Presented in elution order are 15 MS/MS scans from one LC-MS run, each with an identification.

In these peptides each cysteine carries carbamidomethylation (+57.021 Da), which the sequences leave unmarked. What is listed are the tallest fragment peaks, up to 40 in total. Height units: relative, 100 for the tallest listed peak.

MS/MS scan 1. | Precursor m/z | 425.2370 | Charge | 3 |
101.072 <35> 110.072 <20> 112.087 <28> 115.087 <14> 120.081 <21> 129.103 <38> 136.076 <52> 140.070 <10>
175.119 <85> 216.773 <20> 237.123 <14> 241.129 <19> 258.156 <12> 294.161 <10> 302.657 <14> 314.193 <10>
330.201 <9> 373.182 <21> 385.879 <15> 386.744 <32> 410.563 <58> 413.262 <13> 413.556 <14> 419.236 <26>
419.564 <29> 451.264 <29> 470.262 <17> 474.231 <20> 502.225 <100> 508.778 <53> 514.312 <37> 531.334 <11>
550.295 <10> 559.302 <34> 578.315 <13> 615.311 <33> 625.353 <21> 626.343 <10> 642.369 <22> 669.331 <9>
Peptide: TRDEIQTVRR
Match confidence: 99%
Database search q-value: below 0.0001
Precursor neutral mass: 1272.689 Da
Order not fixed by the main ion series: T1-R2, T7-R9
Peak annotations:
101.072 <35>(imm(Q)) 110.072 <20>(?) 112.087 <28>(imm(R-17)) 115.087 <14>(?) 120.081 <21>(?) 129.103 <38>(?) 136.076 <52>(?) 140.070 <10>(?)
175.119 <85>(y1) 216.773 <20>(?) 237.123 <14>(?) 241.129 <19>(b2-17) 258.156 <12>(b2) 294.161 <10>(?) 302.657 <14>(?) 314.193 <10>(y2-17)
330.201 <9>(y5^2) 373.182 <21>(b3) 385.879 <15>(?) 386.744 <32>(y6^2) 410.563 <58>(?) 413.262 <13>(y3-17) 413.556 <14>(?) 419.236 <26>(parent-18^3)
419.564 <29>(parent-17^3) 451.264 <29>(y7^2) 470.262 <17>(?) 474.231 <20>(a4) 502.225 <100>(b4) 508.778 <53>(y8^2) 514.312 <37>(y4-17) 531.334 <11>(y4)
550.295 <10>(b9^2) 559.302 <34>(?) 578.315 <13>(y9-17^2) 615.311 <33>(b5) 625.353 <21>(?) 626.343 <10>(?) 642.369 <22>(y5-17) 669.331 <9>(?)

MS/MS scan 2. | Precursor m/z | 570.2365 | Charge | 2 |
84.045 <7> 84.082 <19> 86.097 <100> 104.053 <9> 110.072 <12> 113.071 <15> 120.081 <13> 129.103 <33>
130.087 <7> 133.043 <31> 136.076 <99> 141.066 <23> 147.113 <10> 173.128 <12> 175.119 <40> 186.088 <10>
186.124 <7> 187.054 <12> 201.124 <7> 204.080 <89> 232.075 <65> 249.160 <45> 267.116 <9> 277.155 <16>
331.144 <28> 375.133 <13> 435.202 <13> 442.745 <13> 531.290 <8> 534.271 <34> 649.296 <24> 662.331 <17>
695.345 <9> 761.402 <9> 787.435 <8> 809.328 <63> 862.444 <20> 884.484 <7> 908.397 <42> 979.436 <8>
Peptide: CAVCDVMER
Match confidence: 99%
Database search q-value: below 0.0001
Precursor neutral mass: 1138.458 Da
Order not fixed by the main ion series: M7-E8
Peak annotations:
84.045 <7>(imm(E-18)) 84.082 <19>(?) 86.097 <100>(?) 104.053 <9>(imm(M)) 110.072 <12>(?) 113.071 <15>(?) 120.081 <13>(?) 129.103 <33>(?)
130.087 <7>(?) 133.043 <31>(a1) 136.076 <99>(?) 141.066 <23>(?) 147.113 <10>(?) 173.128 <12>(?) 175.119 <40>(y1) 186.088 <10>(?)
186.124 <7>(?) 187.054 <12>(?) 201.124 <7>(?) 204.080 <89>(a2) 232.075 <65>(b2) 249.160 <45>(?) 267.116 <9>(?) 277.155 <16>(?)
331.144 <28>(b3) 375.133 <13>(internal-VCD) 435.202 <13>(y3) 442.745 <13>(?) 531.290 <8>(?) 534.271 <34>(y4) 649.296 <24>(y5) 662.331 <17>(?)
695.345 <9>(?) 761.402 <9>(?) 787.435 <8>(?) 809.328 <63>(y6) 862.444 <20>(?) 884.484 <7>(?) 908.397 <42>(y7) 979.436 <8>(y8)
Looks chimeric with: IYTVMNQAAK/2 at m/z 569.80, with y1 147.113, b2 277.155, y5 531.290, y6 662.331, y7 761.402, y8 862.444

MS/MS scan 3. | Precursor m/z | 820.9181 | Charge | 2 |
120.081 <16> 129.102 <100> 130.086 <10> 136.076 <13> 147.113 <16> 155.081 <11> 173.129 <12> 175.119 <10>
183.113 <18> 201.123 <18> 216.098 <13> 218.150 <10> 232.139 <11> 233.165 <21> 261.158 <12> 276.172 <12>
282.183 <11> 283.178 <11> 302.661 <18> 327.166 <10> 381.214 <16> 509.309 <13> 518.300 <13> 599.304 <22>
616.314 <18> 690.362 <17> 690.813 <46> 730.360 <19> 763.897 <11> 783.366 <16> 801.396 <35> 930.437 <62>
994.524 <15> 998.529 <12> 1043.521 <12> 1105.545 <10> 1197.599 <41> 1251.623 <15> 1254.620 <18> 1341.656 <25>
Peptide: VTVSGPGIEANGGNGVGR
Match confidence: 99%
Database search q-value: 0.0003
Precursor neutral mass: 1639.822 Da
Order not fixed by the main ion series: V1-T2, P6-G7, G12-V16
Peak annotations:
120.081 <16>(?) 129.102 <100>(?) 130.086 <10>(?) 136.076 <13>(?) 147.113 <16>(?) 155.081 <11>(internal-GP) 173.129 <12>(a2) 175.119 <10>(y1)
183.113 <18>(b2-18) 201.123 <18>(b2) 216.098 <13>(?) 218.150 <10>(?) 232.139 <11>(y2) 233.165 <21>(?) 261.158 <12>(?) 276.172 <12>(?)
282.183 <11>(b3-18) 283.178 <11>(?) 302.661 <18>(?) 327.166 <10>(?) 381.214 <16>(?) 509.309 <13>(?) 518.300 <13>(?) 599.304 <22>(y13^2)
616.314 <18>(y7) 690.362 <17>(?) 690.813 <46>(?) 730.360 <19>(y8) 763.897 <11>(?) 783.366 <16>(?) 801.396 <35>(y9) 930.437 <62>(y10)
994.524 <15>(?) 998.529 <12>(?) 1043.521 <12>(y11) 1105.545 <10>(?) 1197.599 <41>(y13) 1251.623 <15>(?) 1254.620 <18>(y14) 1341.656 <25>(y15)

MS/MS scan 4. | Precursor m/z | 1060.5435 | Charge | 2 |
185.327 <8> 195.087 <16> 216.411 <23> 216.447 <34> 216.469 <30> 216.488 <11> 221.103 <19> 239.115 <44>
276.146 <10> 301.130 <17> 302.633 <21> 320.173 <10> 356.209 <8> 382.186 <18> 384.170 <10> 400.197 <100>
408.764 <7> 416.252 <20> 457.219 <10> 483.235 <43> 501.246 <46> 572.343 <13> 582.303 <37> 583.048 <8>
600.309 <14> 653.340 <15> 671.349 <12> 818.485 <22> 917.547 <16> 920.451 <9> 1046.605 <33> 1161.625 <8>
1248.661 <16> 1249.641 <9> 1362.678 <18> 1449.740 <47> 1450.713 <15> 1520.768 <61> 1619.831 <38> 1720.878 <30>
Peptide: VYHTVASNSDEVFVRPTAK
Match confidence: 99%
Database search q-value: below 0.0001
Precursor neutral mass: 2119.072 Da
Order not fixed by the main ion series: V1-H3, F13-V14, P16-K19
Peak annotations:
185.327 <8>(?) 195.087 <16>(?) 216.411 <23>(?) 216.447 <34>(?) 216.469 <30>(?) 216.488 <11>(?) 221.103 <19>(internal-HT-18) 239.115 <44>(internal-HT)
276.146 <10>(?) 301.130 <17>(internal-YH) 302.633 <21>(?) 320.173 <10>(?) 356.209 <8>(?) 382.186 <18>(b3-18) 384.170 <10>(?) 400.197 <100>(b3)
408.764 <7>(?) 416.252 <20>(y4) 457.219 <10>(?) 483.235 <43>(b4-18) 501.246 <46>(b4) 572.343 <13>(y5) 582.303 <37>(b5-18) 583.048 <8>(?)
600.309 <14>(b5) 653.340 <15>(b6-18) 671.349 <12>(b6) 818.485 <22>(y7) 917.547 <16>(y8) 920.451 <9>(?) 1046.605 <33>(y9) 1161.625 <8>(y10)
1248.661 <16>(y11) 1249.641 <9>(?) 1362.678 <18>(y12) 1449.740 <47>(y13) 1450.713 <15>(?) 1520.768 <61>(y14) 1619.831 <38>(y15) 1720.878 <30>(y16)

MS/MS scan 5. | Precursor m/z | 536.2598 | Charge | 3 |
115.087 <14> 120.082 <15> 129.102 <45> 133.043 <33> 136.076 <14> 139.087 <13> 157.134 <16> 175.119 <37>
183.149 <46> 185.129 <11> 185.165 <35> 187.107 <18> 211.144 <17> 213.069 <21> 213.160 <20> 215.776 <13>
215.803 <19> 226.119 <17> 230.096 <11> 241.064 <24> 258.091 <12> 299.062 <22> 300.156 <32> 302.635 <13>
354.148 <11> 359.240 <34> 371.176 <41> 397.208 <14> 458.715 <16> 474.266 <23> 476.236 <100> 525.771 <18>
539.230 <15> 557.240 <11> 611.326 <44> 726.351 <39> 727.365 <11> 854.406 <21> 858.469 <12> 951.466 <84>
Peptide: CPIADVPQDHDALR
Match confidence: 99%
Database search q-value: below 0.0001
Precursor neutral mass: 1605.758 Da
Order not fixed by the main ion series: C1-P2, A4-D5, A12-L13
Peak annotations:
115.087 <14>(?) 120.082 <15>(?) 129.102 <45>(?) 133.043 <33>(a1) 136.076 <14>(?) 139.087 <13>(?) 157.134 <16>(internal-IA-28) 175.119 <37>(y1)
183.149 <46>(internal-PI-28) 185.129 <11>(internal-IA) 185.165 <35>(?) 187.107 <18>(?) 211.144 <17>(internal-PI) 213.069 <21>(?) 213.160 <20>(?) 215.776 <13>(?)
215.803 <19>(?) 226.119 <17>(internal-PQ) 230.096 <11>(a2) 241.064 <24>(?) 258.091 <12>(b2) 299.062 <22>(?) 300.156 <32>(internal-IAD) 302.635 <13>(?)
354.148 <11>(?) 359.240 <34>(y3) 371.176 <41>(b3) 397.208 <14>(internal-PIAD) 458.715 <16>(?) 474.266 <23>(y4) 476.236 <100>(y8^2) 525.771 <18>(y9^2)
539.230 <15>(b5-18) 557.240 <11>(b5) 611.326 <44>(y5) 726.351 <39>(y6) 727.365 <11>(?) 854.406 <21>(y7) 858.469 <12>(?) 951.466 <84>(y8)

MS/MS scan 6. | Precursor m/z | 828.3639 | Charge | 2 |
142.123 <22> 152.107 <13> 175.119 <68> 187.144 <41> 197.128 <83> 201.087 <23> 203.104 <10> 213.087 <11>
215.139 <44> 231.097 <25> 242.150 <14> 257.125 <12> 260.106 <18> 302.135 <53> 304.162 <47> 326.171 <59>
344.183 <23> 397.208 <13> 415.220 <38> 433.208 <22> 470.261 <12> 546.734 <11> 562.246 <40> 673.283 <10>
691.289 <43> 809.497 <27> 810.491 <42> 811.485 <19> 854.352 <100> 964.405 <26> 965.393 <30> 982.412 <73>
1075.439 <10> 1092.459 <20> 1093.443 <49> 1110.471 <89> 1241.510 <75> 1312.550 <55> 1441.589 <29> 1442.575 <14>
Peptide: LTEAMQQYEEEER
Match confidence: 99%
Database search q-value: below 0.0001
Precursor neutral mass: 1654.713 Da
Order not fixed by the main ion series: L1-T2
Peak annotations:
142.123 <22>(?) 152.107 <13>(?) 175.119 <68>(y1) 187.144 <41>(a2) 197.128 <83>(b2-18) 201.087 <23>(internal-EA) 203.104 <10>(internal-TE-28) 213.087 <11>(internal-TE-18)
215.139 <44>(b2) 231.097 <25>(internal-TE) 242.150 <14>(?) 257.125 <12>(internal-QQ) 260.106 <18>(internal-MQ) 302.135 <53>(internal-TEA) 304.162 <47>(y2) 326.171 <59>(b3-18)
344.183 <23>(b3) 397.208 <13>(b4-18) 415.220 <38>(b4) 433.208 <22>(y3) 470.261 <12>(?) 546.734 <11>(y8-18^2) 562.246 <40>(y4) 673.283 <10>(y5-18)
691.289 <43>(y5) 809.497 <27>(?) 810.491 <42>(?) 811.485 <19>(?) 854.352 <100>(y6) 964.405 <26>(y7-18) 965.393 <30>(y7-17) 982.412 <73>(y7)
1075.439 <10>(?) 1092.459 <20>(y8-18) 1093.443 <49>(y8-17) 1110.471 <89>(y8) 1241.510 <75>(y9) 1312.550 <55>(y10) 1441.589 <29>(y11) 1442.575 <14>(?)

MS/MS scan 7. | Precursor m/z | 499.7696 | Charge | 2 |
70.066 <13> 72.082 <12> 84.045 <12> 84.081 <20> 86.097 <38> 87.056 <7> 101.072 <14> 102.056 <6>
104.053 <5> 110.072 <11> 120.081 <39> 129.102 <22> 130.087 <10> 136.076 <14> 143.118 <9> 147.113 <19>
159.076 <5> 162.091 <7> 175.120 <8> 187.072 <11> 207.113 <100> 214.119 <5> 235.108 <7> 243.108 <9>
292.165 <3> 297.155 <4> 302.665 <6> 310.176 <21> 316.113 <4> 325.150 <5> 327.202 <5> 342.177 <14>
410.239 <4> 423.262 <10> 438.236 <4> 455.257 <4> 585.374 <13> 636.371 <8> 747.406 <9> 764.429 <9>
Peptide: SFQNVIYK
Match confidence: 99%
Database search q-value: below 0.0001
Precursor neutral mass: 997.525 Da
Order not fixed by the main ion series: S1-F2, N4-V5
Peak annotations:
70.066 <13>(?) 72.082 <12>(imm(V)) 84.045 <12>(imm(Q-17)) 84.081 <20>(imm(K-17)) 86.097 <38>(imm(L/I)) 87.056 <7>(imm(N)) 101.072 <14>(imm(Q)) 102.056 <6>(?)
104.053 <5>(?) 110.072 <11>(?) 120.081 <39>(imm(F)) 129.102 <22>(y1-18) 130.087 <10>(y1-17) 136.076 <14>(imm(Y)) 143.118 <9>(?) 147.113 <19>(y1)
159.076 <5>(?) 162.091 <7>(?) 175.120 <8>(?) 187.072 <11>(?) 207.113 <100>(a2) 214.119 <5>(internal-NV) 235.108 <7>(b2) 243.108 <9>(internal-QN)
292.165 <3>(y2-18) 297.155 <4>(?) 302.665 <6>(?) 310.176 <21>(y2) 316.113 <4>(?) 325.150 <5>(?) 327.202 <5>(internal-NVI) 342.177 <14>(internal-QNV)
410.239 <4>(?) 423.262 <10>(y3) 438.236 <4>(?) 455.257 <4>(?) 585.374 <13>(?) 636.371 <8>(y5) 747.406 <9>(y6-17) 764.429 <9>(y6)

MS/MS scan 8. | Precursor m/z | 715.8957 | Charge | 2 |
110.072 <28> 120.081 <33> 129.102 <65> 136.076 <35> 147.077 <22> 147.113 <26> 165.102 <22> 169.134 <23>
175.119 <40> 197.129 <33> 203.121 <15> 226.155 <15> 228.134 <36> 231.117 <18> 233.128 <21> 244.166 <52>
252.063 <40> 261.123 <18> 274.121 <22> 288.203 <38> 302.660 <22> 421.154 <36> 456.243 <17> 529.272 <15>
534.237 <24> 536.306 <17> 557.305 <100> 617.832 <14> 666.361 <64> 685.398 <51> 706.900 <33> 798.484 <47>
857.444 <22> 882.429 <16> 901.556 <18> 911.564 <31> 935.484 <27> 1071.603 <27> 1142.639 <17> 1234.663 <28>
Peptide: VPYCLLKPTSPR
Match confidence: 99%
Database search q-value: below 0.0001
Precursor neutral mass: 1429.777 Da
Order not fixed by the main ion series: P8-P11
Peak annotations:
110.072 <28>(?) 120.081 <33>(?) 129.102 <65>(?) 136.076 <35>(imm(Y)) 147.077 <22>(?) 147.113 <26>(?) 165.102 <22>(?) 169.134 <23>(a2)
175.119 <40>(y1) 197.129 <33>(b2) 203.121 <15>(?) 226.155 <15>(internal-KP) 228.134 <36>(?) 231.117 <18>(?) 233.128 <21>(internal-PY-28) 244.166 <52>(?)
252.063 <40>(?) 261.123 <18>(internal-PY) 274.121 <22>(internal-CL) 288.203 <38>(?) 302.660 <22>(?) 421.154 <36>(internal-PYC) 456.243 <17>(?) 529.272 <15>(?)
534.237 <24>(internal-PYCL) 536.306 <17>(y9^2) 557.305 <100>(y5) 617.832 <14>(y10^2) 666.361 <64>(y11^2) 685.398 <51>(y6) 706.900 <33>(?) 798.484 <47>(y7)
857.444 <22>(?) 882.429 <16>(?) 901.556 <18>(?) 911.564 <31>(y8) 935.484 <27>(?) 1071.603 <27>(y9) 1142.639 <17>(?) 1234.663 <28>(y10)

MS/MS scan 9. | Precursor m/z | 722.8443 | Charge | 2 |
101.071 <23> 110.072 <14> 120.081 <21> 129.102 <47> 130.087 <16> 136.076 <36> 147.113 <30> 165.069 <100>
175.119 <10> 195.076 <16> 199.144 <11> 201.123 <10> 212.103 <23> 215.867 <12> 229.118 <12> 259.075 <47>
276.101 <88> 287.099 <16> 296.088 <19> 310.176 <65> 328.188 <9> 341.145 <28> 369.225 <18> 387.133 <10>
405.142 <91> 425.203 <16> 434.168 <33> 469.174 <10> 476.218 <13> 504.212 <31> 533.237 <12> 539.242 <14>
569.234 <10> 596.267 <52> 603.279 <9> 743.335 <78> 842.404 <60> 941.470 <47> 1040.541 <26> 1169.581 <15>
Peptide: M(ox)QEVVVFGNDYK
Match confidence: 99%
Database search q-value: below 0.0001
Precursor neutral mass: 1443.674 Da
Order not fixed by the main ion series: M1-Q2
Peak annotations:
101.071 <23>(imm(Q)) 110.072 <14>(?) 120.081 <21>(imm(F)) 129.102 <47>(y1-18) 130.087 <16>(y1-17) 136.076 <36>(imm(Y)) 147.113 <30>(y1) 165.069 <100>(?)
175.119 <10>(?) 195.076 <16>(?) 199.144 <11>(internal-VV) 201.123 <10>(internal-EV-28) 212.103 <23>(b2-64) 215.867 <12>(?) 229.118 <12>(internal-EV) 259.075 <47>(b2-17)
276.101 <88>(b2) 287.099 <16>(internal-GND) 296.088 <19>(?) 310.176 <65>(y2) 328.188 <9>(internal-EVV) 341.145 <28>(b3-64) 369.225 <18>(?) 387.133 <10>(b3-18)
405.142 <91>(b3) 425.203 <16>(y3) 434.168 <33>(internal-FGND) 469.174 <10>(?) 476.218 <13>(a4) 504.212 <31>(b4) 533.237 <12>(?) 539.242 <14>(y4)
569.234 <10>(?) 596.267 <52>(y5) 603.279 <9>(b5) 743.335 <78>(y6) 842.404 <60>(y7) 941.470 <47>(y8) 1040.541 <26>(y9) 1169.581 <15>(y10)

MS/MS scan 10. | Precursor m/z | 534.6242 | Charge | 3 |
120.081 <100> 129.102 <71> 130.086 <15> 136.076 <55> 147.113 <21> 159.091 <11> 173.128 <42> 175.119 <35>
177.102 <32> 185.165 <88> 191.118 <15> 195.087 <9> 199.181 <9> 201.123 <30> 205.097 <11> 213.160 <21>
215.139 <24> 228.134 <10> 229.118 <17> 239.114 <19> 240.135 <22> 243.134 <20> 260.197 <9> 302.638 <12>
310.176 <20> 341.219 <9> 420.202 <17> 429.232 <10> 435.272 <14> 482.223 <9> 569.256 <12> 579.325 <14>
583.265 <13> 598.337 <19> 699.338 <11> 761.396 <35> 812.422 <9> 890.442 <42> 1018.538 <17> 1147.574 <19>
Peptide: VILEEKEYYLFR
Match confidence: 99%
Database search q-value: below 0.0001
Precursor neutral mass: 1600.851 Da
Order not fixed by the main ion series: V1-I2, L3-E4, L10-F11
Peak annotations:
120.081 <100>(imm(F)) 129.102 <71>(?) 130.086 <15>(?) 136.076 <55>(imm(Y)) 147.113 <21>(?) 159.091 <11>(?) 173.128 <42>(?) 175.119 <35>(y1)
177.102 <32>(?) 185.165 <88>(a2) 191.118 <15>(?) 195.087 <9>(?) 199.181 <9>(?) 201.123 <30>(?) 205.097 <11>(?) 213.160 <21>(b2)
215.139 <24>(internal-LE-28) 228.134 <10>(?) 229.118 <17>(?) 239.114 <19>(?) 240.135 <22>(?) 243.134 <20>(internal-LE) 260.197 <9>(?) 302.638 <12>(?)
310.176 <20>(?) 341.219 <9>(?) 420.202 <17>(?) 429.232 <10>(?) 435.272 <14>(y3) 482.223 <9>(?) 569.256 <12>(?) 579.325 <14>(?)
583.265 <13>(?) 598.337 <19>(y4) 699.338 <11>(?) 761.396 <35>(y5) 812.422 <9>(?) 890.442 <42>(y6) 1018.538 <17>(y7) 1147.574 <19>(y8)

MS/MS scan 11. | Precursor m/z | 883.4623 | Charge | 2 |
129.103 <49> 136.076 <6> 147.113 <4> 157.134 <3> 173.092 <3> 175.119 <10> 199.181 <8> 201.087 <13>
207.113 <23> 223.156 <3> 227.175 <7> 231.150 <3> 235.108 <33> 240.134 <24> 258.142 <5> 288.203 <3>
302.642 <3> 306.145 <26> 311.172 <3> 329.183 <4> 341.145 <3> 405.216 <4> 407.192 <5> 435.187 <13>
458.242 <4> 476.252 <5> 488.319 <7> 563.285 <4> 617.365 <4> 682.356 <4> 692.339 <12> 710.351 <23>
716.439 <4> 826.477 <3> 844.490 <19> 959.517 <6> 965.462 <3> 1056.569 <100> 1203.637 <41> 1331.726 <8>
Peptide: SFAEKFPDQVETVLR
Match confidence: 99%
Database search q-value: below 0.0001
Precursor neutral mass: 1764.910 Da
Order not fixed by the main ion series: S1-F2, Q9-V10, T12-V13
Peak annotations:
129.103 <49>(?) 136.076 <6>(?) 147.113 <4>(?) 157.134 <3>(?) 173.092 <3>(internal-AE-28) 175.119 <10>(y1) 199.181 <8>(?) 201.087 <13>(internal-AE)
207.113 <23>(a2) 223.156 <3>(?) 227.175 <7>(?) 231.150 <3>(?) 235.108 <33>(b2) 240.134 <24>(?) 258.142 <5>(?) 288.203 <3>(y2)
302.642 <3>(?) 306.145 <26>(b3) 311.172 <3>(internal-AEK-18) 329.183 <4>(internal-AEK) 341.145 <3>(internal-PDQ) 405.216 <4>(internal-EKF) 407.192 <5>(a4) 435.187 <13>(b4)
458.242 <4>(?) 476.252 <5>(internal-FAEK) 488.319 <7>(y4) 563.285 <4>(b5) 617.365 <4>(y5) 682.356 <4>(a6) 692.339 <12>(b6-18) 710.351 <23>(b6)
716.439 <4>(?) 826.477 <3>(y7-18) 844.490 <19>(y7) 959.517 <6>(y8) 965.462 <3>(?) 1056.569 <100>(y9) 1203.637 <41>(y10) 1331.726 <8>(y11)

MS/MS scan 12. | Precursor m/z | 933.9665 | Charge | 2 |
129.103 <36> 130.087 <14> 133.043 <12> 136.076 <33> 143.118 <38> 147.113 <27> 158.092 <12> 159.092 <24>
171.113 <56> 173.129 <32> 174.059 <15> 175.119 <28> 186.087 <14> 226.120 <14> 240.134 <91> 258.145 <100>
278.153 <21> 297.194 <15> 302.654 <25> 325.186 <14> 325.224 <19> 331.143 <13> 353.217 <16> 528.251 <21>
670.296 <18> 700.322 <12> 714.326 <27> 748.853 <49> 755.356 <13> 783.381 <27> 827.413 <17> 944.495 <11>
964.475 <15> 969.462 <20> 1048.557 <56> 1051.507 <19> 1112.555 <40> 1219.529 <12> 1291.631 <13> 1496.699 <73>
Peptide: GLSIPSNFSHLWSYMK
Match confidence: 99%
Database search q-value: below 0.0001
Precursor neutral mass: 1865.918 Da
Order not fixed by the main ion series: G1-L2, S6-F8, S13-Y14
Peak annotations:
129.103 <36>(y1-18) 130.087 <14>(y1-17) 133.043 <12>(?) 136.076 <33>(imm(Y)) 143.118 <38>(a2) 147.113 <27>(y1) 158.092 <12>(?) 159.092 <24>(imm(W))
171.113 <56>(b2) 173.129 <32>(?) 174.059 <15>(?) 175.119 <28>(?) 186.087 <14>(?) 226.120 <14>(?) 240.134 <91>(b3-18) 258.145 <100>(b3)
278.153 <21>(y2) 297.194 <15>(?) 302.654 <25>(?) 325.186 <14>(?) 325.224 <19>(?) 331.143 <13>(?) 353.217 <16>(b4-18) 528.251 <21>(y4)
670.296 <18>(internal-PSNFSH) 700.322 <12>(y11^2) 714.326 <27>(y5) 748.853 <49>(y12^2) 755.356 <13>(?) 783.381 <27>(?) 827.413 <17>(y6) 944.495 <11>(?)
964.475 <15>(y7) 969.462 <20>(?) 1048.557 <56>(?) 1051.507 <19>(y8) 1112.555 <40>(?) 1219.529 <12>(?) 1291.631 <13>(?) 1496.699 <73>(y12)

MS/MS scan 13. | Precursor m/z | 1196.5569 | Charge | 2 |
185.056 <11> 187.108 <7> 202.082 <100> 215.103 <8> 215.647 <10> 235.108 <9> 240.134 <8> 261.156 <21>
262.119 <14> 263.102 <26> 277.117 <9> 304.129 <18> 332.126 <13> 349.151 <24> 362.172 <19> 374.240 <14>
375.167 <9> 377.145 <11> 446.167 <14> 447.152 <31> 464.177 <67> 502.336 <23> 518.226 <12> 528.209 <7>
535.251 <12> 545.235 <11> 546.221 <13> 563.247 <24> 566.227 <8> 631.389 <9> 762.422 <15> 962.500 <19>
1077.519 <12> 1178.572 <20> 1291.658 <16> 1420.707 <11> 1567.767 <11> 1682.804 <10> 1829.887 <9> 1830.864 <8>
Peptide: SNFDVFDFELTDAEMEKLNK
Match confidence: 99%
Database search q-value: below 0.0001
Precursor neutral mass: 2391.099 Da
Order not fixed by the main ion series: S1-N2, A13-E14, M15-E16, N19-K20
Peak annotations:
185.056 <11>(b2-17) 187.108 <7>(internal-DV-28) 202.082 <100>(b2) 215.103 <8>(internal-DV) 215.647 <10>(?) 235.108 <9>(internal-FD-28) 240.134 <8>(?) 261.156 <21>(y2)
262.119 <14>(internal-NF) 263.102 <26>(internal-FD) 277.117 <9>(internal-FE) 304.129 <18>(?) 332.126 <13>(b3-17) 349.151 <24>(b3) 362.172 <19>(internal-FDV) 374.240 <14>(y3)
375.167 <9>(?) 377.145 <11>(internal-NFD) 446.167 <14>(b4-18) 447.152 <31>(b4-17) 464.177 <67>(b4) 502.336 <23>(y4) 518.226 <12>(internal-EMEK) 528.209 <7>(?)
535.251 <12>(a5) 545.235 <11>(b5-18) 546.221 <13>(b5-17) 563.247 <24>(b5) 566.227 <8>(?) 631.389 <9>(?) 762.422 <15>(y6) 962.500 <19>(y8)
1077.519 <12>(y9) 1178.572 <20>(y10) 1291.658 <16>(y11) 1420.707 <11>(y12) 1567.767 <11>(y13) 1682.804 <10>(y14) 1829.887 <9>(?) 1830.864 <8>(?)

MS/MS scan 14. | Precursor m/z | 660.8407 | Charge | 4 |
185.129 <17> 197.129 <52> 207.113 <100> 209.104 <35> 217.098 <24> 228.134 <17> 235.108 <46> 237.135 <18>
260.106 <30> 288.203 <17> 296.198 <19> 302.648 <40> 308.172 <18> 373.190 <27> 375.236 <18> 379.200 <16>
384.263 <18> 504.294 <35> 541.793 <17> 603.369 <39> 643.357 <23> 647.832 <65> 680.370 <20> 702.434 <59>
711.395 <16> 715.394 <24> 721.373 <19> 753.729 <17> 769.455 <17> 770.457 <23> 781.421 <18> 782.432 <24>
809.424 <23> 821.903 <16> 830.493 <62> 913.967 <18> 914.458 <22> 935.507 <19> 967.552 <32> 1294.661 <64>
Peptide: FSFPVVHAINSFPDDHQVMAILR
Match confidence: 99%
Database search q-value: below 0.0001
Precursor neutral mass: 2639.334 Da
Order not fixed by the main ion series: F1-S2, P4-H7, A8-I9, N10-S11, P13-D14, M19-I21, L22-R23
Peak annotations:
185.129 <17>(internal-AI) 197.129 <52>(internal-PV) 207.113 <100>(a2) 209.104 <35>(internal-HA) 217.098 <24>(b2-18) 228.134 <17>(internal-IN) 235.108 <46>(b2) 237.135 <18>(internal-VH)
260.106 <30>(?) 288.203 <17>(y2) 296.198 <19>(internal-PVV) 302.648 <40>(?) 308.172 <18>(internal-VHA) 373.190 <27>(?) 375.236 <18>(?) 379.200 <16>(?)
384.263 <18>(y3-17) 504.294 <35>(internal-PVVHA) 541.793 <17>(y9^2) 603.369 <39>(y5) 643.357 <23>(?) 647.832 <65>(y11^2) 680.370 <20>(?) 702.434 <59>(y6)
711.395 <16>(?) 715.394 <24>(?) 721.373 <19>(y12^2) 753.729 <17>(y20^3) 769.455 <17>(?) 770.457 <23>(?) 781.421 <18>(?) 782.432 <24>(?)
809.424 <23>(?) 821.903 <16>(y14^2) 830.493 <62>(y7) 913.967 <18>(y16^2) 914.458 <22>(?) 935.507 <19>(?) 967.552 <32>(y8) 1294.661 <64>(y11)

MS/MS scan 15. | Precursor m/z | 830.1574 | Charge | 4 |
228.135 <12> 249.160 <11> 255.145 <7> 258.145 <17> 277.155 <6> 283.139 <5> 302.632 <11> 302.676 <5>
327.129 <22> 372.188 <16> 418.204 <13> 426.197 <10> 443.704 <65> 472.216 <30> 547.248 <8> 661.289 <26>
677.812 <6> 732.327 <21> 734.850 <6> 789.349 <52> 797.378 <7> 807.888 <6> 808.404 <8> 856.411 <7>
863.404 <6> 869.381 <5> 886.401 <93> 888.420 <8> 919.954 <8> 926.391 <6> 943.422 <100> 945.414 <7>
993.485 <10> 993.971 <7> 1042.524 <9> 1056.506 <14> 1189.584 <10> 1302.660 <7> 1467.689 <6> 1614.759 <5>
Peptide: SGINPNDVSFVDTLHELFIYIGPGANENER
Match confidence: 90%
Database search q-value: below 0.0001
Precursor neutral mass: 3316.600 Da
Order not fixed by the main ion series: G2-I3, P5-V8, S9-E16, I19-Y20, N28-R30
Peak annotations:
228.135 <12>(internal-IN) 249.160 <11>(internal-IY-28) 255.145 <7>(?) 258.145 <17>(b3) 277.155 <6>(internal-IY) 283.139 <5>(internal-GPGA) 302.632 <11>(?) 302.676 <5>(?)
327.129 <22>(internal-PND) 372.188 <16>(b4) 418.204 <13>(y3) 426.197 <10>(internal-PNDV) 443.704 <65>(y8^2) 472.216 <30>(y9^2) 547.248 <8>(y4) 661.289 <26>(y5)
677.812 <6>(?) 732.327 <21>(y6) 734.850 <6>(?) 789.349 <52>(y7) 797.378 <7>(b8) 807.888 <6>(?) 808.404 <8>(y29^4) 856.411 <7>(?)
863.404 <6>(b16^2) 869.381 <5>(y8-17) 886.401 <93>(y8) 888.420 <8>(?) 919.954 <8>(b17^2) 926.391 <6>(y9-17) 943.422 <100>(y9) 945.414 <7>(?)
993.485 <10>(b18^2) 993.971 <7>(?) 1042.524 <9>(?) 1056.506 <14>(y10) 1189.584 <10>(?) 1302.660 <7>(?) 1467.689 <6>(?) 1614.759 <5>(?)

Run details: Species: Echinococcus multilocularis. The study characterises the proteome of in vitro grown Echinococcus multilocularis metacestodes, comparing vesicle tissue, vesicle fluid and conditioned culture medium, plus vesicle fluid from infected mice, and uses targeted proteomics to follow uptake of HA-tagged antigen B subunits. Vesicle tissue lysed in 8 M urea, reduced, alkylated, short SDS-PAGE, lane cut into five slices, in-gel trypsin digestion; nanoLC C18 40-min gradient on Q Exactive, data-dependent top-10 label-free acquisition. Enzyme used for proteolysis: trypsin. Fragmentation type: HCD.